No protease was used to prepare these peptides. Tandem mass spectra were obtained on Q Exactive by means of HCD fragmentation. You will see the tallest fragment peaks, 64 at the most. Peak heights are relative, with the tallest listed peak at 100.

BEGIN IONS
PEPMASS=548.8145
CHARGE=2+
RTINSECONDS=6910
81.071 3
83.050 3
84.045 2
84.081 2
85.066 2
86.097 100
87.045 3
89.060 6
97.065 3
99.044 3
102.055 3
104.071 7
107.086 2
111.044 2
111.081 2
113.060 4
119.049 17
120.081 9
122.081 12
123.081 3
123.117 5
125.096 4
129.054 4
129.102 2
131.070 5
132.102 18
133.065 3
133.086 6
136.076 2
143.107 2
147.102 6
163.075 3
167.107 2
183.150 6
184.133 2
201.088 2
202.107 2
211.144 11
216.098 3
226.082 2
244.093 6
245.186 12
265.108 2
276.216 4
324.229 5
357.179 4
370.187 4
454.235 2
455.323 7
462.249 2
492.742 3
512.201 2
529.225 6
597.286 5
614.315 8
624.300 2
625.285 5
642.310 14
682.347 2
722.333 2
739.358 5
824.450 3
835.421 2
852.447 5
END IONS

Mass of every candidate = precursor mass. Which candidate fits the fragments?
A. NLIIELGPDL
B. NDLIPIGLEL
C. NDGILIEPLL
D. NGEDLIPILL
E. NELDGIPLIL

Option: E; peptide: NELDGIPLIL.

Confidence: 0.99
Peak annotations:
| m/z | ion |
|---|---|
| 84.045 | Imm-E-H2O |
| 86.097 | Imm-L/I |
| 102.055 | Imm-E |
| 132.102 | y1+ |
| 183.150 | internal IP-CO |
| 211.144 | internal IP |
| 216.098 | a2+ |
| 226.082 | b2-H2O+ |
| 244.093 | b2+ |
| 245.186 | y2+ |
| 324.229 | internal IPL |
| 357.179 | b3+ |
| 455.323 | y4+ |
| 512.201 | b5-NH3+ |
| 529.225 | b5+ |
| 614.315 | a6+ |
| 624.300 | b6-H2O+ |
| 625.285 | b6-NH3+ |
| 642.310 | b6+ |
| 722.333 | b7-NH3+ |
| 739.358 | b7+ |
| 824.450 | a8+ |
| 835.421 | b8-NH3+ |
| 852.447 | b8+ |